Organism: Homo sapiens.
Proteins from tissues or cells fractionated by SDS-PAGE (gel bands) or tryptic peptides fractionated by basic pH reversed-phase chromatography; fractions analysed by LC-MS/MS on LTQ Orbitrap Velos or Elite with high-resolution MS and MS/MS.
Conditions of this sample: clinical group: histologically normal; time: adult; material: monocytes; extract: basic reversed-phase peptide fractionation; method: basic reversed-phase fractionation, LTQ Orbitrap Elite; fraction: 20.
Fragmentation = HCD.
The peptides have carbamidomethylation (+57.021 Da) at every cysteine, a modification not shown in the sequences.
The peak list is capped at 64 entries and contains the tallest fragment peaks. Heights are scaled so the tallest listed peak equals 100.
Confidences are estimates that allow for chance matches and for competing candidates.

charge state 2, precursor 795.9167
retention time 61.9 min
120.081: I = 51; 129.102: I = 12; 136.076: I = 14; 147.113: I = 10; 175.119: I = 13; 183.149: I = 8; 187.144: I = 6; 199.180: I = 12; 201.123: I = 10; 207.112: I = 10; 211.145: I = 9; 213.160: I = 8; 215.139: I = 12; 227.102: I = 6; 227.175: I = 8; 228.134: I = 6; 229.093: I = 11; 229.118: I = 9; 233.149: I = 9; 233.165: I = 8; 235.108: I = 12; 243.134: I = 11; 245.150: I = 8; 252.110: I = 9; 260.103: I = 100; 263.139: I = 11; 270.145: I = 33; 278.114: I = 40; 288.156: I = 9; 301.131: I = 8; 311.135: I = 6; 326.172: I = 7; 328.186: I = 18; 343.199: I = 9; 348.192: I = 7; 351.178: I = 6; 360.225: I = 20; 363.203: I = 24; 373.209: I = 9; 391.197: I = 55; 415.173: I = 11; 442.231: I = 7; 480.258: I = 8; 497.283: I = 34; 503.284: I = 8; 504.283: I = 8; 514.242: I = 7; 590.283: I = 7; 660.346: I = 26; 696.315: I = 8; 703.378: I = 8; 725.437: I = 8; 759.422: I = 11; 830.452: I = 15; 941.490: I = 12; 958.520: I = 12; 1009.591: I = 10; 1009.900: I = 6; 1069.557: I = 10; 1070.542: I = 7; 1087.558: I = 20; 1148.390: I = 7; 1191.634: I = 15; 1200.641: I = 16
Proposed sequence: (carb)-SFILEQAVYHNVK (prob. 0.99)
Mods: carbamylation on the N-terminus | Formula: C73H111N19O21 | Error: -0.8 ppm | Bonds covered: 10 of 12 | Species: Homo sapiens | Neutral mass: 1589.819 Da | Residues whose order the peaks leave open: S1-F2, N11-V12
Annotation: [(120.081, "Imm-F"), (129.102, "y1-H2O"), (136.076, "Imm-Y"), (147.113, "y1"), (199.180, "internal IL-CO"), (215.139, "internal LE-CO"), (227.175, "internal IL"), (243.134, "internal LE"), (252.110, "internal HN"), (260.103, "b2-H2O"), (263.139, "internal VY"), (278.114, "b2"), (301.131, "internal YH"), (343.199, "y3-NH3"), (351.178, "internal HNV"), (360.225, "y3"), (363.203, "a3"), (391.197, "b3"), (415.173, "internal YHN"), (442.231, "internal LEQA"), (480.258, "y4-NH3"), (497.283, "y4"), (503.284, "internal FILE"), (504.283, "b4"), (514.242, "internal VYHN"), (660.346, "y5"), (759.422, "y6"), (830.452, "y7"), (941.490, "y8-NH3"), (958.520, "y8"), (1069.557, "y9-H2O"), (1070.542, "y9-NH3"), (1087.558, "y9"), (1200.641, "y10")]